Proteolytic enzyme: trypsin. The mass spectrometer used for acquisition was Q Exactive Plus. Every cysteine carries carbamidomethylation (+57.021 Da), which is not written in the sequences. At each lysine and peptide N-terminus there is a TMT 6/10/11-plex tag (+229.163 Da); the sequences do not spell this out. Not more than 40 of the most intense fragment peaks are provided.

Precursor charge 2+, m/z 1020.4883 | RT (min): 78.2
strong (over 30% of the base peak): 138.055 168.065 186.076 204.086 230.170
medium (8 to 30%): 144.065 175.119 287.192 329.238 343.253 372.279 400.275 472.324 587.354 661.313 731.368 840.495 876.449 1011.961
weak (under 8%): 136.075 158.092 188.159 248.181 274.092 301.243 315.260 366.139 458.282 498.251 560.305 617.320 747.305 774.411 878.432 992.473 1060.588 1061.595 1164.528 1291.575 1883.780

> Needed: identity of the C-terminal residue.
R, arginine.

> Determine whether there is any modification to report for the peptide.
Modifications to report: none.

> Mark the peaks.
175.12 (y1 +R), 472.32 (y4 +LAL), 587.35 (y5 +D), 876.45 (y8 +SSD), 287.19 (b1 +G), 400.28 (b2 +L), 560.31 (b3 +C), 617.32 (b4 +G), 731.37 (b5 +N), 878.43 (b6 +F), 992.47 (b7 +N), 1164.53 (b9 +GD), 158.09 (y1-NH3), 1291.58 (y12-H2O), 372.28 (a2), 1011.96 (prec-NH3 2+), 230.17 (cleaved tag)

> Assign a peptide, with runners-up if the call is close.
1. GLCGNFNGDSSDDLALR (firm, 99%)

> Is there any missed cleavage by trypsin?
No missed cleavages.

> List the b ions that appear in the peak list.
b1, b2, b3, b4, b5, b6, b7 and b9.